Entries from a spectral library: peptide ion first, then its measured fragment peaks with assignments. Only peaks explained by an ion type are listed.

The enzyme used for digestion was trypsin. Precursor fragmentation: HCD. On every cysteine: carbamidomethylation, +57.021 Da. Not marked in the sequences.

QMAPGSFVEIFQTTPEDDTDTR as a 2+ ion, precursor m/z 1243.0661
m=175.119 h=25 [y1]
m=224.103 h=11 [int(PGS-H2O)]
m=242.114 h=10 [int(PGS)]
m=260.107 h=12 [b2]
m=276.166 h=86 [y2]
m=313.133 h=11 [b3-H2O]
m=331.145 h=15 [b3]
m=389.182 h=16 [int(PGSF)]
m=488.250 h=27 [int(PGSFV)]
m=492.243 h=29 [y4]
m=607.266 h=20 [y5]
m=617.294 h=40 [int(PGSFVE)]
m=948.389 h=100 [y8]
m=1049.436 h=32 [y9]
m=1077.989 h=14 [y19++]
m=1150.483 h=37 [y10]
m=1234.532 h=17 [prec-NH3++]
m=1278.535 h=24 [y11]
m=1425.611 h=57 [y12]
m=1426.622 h=58 [y12 isotope]
m=1538.687 h=34 [y13]
m=1649.716 h=15 [y14-H2O]
m=1667.737 h=41 [y14]
m=1766.809 h=31 [y15]
P(correct): 99%

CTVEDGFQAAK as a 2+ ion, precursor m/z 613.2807
m=101.071 h=17 [immonium Q]
m=102.056 h=6 [immonium E]
m=120.081 h=28 [immonium F]
m=129.103 h=32 [y1-H2O]
m=130.087 h=18 [y1-NH3]
m=133.043 h=58 [a1]
m=143.082 h=24 [int(AA)]
m=147.113 h=36 [y1]
m=200.103 h=5 [int(QA)]
m=200.139 h=6 [y2-H2O]
m=201.123 h=19 [y2-NH3]
m=205.098 h=5 [int(GF)]
m=218.150 h=30 [y2]
m=229.118 h=10 [int(VE)]
m=234.091 h=100 [a2]
m=244.075 h=83 [b2-H2O]
m=262.086 h=69 [b2]
m=276.135 h=6 [int(FQ)]
m=289.187 h=37 [y3]
m=320.124 h=7 [int(DGF)]
m=333.156 h=13 [a3]
m=343.144 h=44 [b3-H2O]
m=361.154 h=14 [b3]
m=399.234 h=8 [y4-H2O]
m=400.220 h=13 [y4-NH3]
m=404.195 h=6 [int(GFQA)]
m=417.245 h=17 [y4]
m=448.181 h=6 [int(DGFQ)]
m=621.336 h=38 [y6]
m=736.363 h=44 [y7]
m=847.396 h=19 [y8-H2O]
m=865.406 h=67 [y8]
m=964.474 h=60 [y9]
m=1065.521 h=12 [y10]
P(correct): 99%